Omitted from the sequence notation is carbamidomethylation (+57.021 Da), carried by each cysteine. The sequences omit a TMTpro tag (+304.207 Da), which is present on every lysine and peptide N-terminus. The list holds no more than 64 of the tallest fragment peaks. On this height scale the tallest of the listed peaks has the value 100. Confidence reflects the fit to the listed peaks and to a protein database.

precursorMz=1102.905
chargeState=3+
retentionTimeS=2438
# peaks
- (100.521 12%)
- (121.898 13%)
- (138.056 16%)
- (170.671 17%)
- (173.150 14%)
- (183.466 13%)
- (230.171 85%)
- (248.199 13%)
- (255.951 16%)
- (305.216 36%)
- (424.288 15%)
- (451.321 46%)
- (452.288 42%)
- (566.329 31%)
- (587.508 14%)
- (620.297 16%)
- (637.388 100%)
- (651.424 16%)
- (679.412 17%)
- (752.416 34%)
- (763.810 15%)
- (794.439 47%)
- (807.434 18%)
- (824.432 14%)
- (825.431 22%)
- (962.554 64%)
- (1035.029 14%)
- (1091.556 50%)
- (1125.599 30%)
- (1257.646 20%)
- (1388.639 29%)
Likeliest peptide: FNIDGNNERPTPPPNVDYPLDGEK [90%]
Mods: only the fixed ones
Molecular formula: C134[13C]14H226N34[15N]4O47
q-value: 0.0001
Source protein: Actin-related protein 10 (Actr10, Q9QZB7)
Protein positions: 231-254
Taxon: Mus musculus
Neutral mass: 3305.693 Da
Annotation: 451.321 = y1, 637.388 = y3, 752.416 = y4, 962.554 = y6, 1125.599 = y7, 824.432 = y12++, 452.288 = b1, 566.329 = b2, 679.412 = b3, 794.439 = b4, 1091.556 = b17++, 424.288 = a1, 651.424 = a3, 305.216 = whole tag

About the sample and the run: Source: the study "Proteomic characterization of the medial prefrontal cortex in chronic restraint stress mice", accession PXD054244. Organism: Mus musculus. Recorded for this sample: material: medial prefrontal cortex. The digesting enzyme was trypsin. The mass spectrometer was Orbitrap Fusion Lumos.